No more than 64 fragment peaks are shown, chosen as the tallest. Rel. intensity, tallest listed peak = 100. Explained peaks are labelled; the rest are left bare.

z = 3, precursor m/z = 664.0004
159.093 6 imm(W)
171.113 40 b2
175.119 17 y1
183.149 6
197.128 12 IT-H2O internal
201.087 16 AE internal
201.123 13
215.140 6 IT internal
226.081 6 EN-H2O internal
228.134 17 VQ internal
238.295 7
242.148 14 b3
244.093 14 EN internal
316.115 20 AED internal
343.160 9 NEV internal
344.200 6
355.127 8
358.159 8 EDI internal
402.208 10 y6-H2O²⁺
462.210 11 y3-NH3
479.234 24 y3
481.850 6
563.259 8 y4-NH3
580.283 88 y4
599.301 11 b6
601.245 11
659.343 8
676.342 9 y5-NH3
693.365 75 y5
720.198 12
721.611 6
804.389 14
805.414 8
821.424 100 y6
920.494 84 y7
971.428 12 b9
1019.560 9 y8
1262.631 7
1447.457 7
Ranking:
1) GLAEDIENEVVQITW[+3.9949]NR	90%
Calculated mass: 1988.9803 Da | Protein: 116 kDa U5 small nuclear ribonucleoprotein component (EFTUD2, Q15029) | Observed mass: 1988.979 Da | Stretches of unproven order: G1-L2, E4-I6, E7-E9, W15-N16

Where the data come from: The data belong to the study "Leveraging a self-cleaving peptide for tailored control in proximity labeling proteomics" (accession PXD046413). Derived from Homo sapiens. Experimental condition: material: cells; extract: streptavidin pull-down of biotinylated proteins. The protein sample was treated with trypsin for digestion. Acquisition instrument: Q Exactive HF. Processing: isotope clusters collapsed and converted to charge 1; other peaks left as measured.